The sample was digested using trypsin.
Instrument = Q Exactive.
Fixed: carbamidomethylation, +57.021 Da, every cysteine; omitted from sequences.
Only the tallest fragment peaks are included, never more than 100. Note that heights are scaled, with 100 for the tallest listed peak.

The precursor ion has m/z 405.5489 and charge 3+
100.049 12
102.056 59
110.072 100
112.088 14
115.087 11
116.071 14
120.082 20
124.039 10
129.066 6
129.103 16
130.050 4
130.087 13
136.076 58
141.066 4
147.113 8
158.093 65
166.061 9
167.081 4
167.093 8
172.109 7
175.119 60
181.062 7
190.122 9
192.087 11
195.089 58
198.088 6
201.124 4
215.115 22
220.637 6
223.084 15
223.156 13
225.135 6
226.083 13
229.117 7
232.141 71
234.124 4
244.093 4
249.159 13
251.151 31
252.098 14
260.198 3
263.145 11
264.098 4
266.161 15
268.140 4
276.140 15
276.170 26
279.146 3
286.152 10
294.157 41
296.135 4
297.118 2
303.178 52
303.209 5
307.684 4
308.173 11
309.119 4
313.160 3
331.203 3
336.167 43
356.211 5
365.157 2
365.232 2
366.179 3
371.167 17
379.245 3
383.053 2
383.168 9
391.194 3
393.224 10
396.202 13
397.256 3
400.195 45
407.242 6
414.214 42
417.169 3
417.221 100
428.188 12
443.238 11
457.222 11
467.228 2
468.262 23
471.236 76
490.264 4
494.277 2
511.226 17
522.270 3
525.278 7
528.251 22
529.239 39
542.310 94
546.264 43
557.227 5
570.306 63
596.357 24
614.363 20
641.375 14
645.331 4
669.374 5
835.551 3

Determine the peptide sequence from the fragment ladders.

The precursor ion at m/z 405.5489 carries charge 3+, so its neutral mass is 1213.625 Da.

y ladder (C-terminus first), start = water + proton (19.018):
y1 175.119: +156.101 = R
y2 232.141: +57.022 = G
y3 303.178: +71.037 = A
y4 417.221: +114.043 = N
y5 546.264: +129.043 = E
y6 645.331: +99.067 = V
Spacing between the final y ion and MH+: 569.30 = a gap, left open

b-ion series, N-terminus onward, starting at 1.007 (a proton):
b 414.214: +413.207 = a gap, left open
b 471.236: +57.022 = G
b 570.306: +99.070 = V
b 669.374: +99.068 = V

What the steps support is [gap 413.207]GVVENAGR; they leave the rest open.

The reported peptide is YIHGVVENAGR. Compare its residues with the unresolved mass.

- YIH: calculated 413.206, observed 413.207
The whole peptide comes to 1213.620 Da, against 1213.625 measured.

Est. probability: 0.99
Matched peaks: 102.056 = imm(E), 110.072 = imm(H), 112.088 = imm(R-NH3), 129.066 = int. AG, 136.076 = imm(Y), 158.093 = y1-NH3, 167.093 = int. HG-CO, 175.119 = y1, 195.089 = int. HG, 201.124 = int. VE-CO, 215.115 = y2-NH3, 223.156 = int. IH-CO, 226.083 = int. EN-H2O, 229.117 = int. VE, 232.141 = y2, 244.093 = int. EN, 249.159 = a2, 251.151 = int. IH, 286.152 = y3-NH3, 294.157 = int. HGV, 303.178 = y3, 308.173 = int. IHG, 393.224 = int. HGVV, 396.202 = b3-H2O, 400.195 = y4-NH3, 407.242 = int. IHGV, 414.214 = b3, 417.221 = y4, 443.238 = a4, 471.236 = b4, 528.251 = y5-H2O, 529.239 = y5-NH3, 542.310 = a5, 546.264 = y5, 570.306 = b5, 641.375 = a6, 645.331 = y6, 669.374 = b6